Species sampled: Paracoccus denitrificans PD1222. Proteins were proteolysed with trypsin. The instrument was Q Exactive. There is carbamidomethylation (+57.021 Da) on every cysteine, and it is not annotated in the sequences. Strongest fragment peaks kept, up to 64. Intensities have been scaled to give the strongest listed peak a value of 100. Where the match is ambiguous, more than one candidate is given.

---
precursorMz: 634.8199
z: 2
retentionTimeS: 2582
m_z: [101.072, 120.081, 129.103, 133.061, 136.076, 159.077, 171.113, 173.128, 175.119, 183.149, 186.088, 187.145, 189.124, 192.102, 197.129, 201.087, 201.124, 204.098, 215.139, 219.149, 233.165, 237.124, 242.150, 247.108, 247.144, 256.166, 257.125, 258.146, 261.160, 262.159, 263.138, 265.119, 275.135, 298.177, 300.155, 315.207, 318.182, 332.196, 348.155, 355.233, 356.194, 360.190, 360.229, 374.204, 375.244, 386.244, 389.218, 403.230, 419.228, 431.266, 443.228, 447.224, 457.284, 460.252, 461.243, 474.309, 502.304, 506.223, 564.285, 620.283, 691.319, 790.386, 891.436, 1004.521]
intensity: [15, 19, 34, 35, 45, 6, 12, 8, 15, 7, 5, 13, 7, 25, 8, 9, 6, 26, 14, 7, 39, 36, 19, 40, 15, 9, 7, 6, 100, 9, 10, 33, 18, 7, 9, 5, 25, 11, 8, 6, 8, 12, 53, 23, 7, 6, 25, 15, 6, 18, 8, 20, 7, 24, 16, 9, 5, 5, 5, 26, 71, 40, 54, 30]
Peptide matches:
1. YTLTVACPSTR (99%)
Modifications: only the fixed ones
Bonds covered: 7 of 10
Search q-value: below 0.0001
Protein's organism: Paracoccus denitrificans
Order not fixed by the main ion series: Y1-T2, P8-T10
Fragment assignments:
  136.076 imm. Y
  175.119 y1
  237.124 a2
  247.108 b2-H2O
  265.119 b2
  360.190 b3-H2O
  443.228 y4-NH3
  460.252 y4
  461.243 b4-H2O
  620.283 y5
  691.319 y6
  790.386 y7
  891.436 y8
  1004.521 y9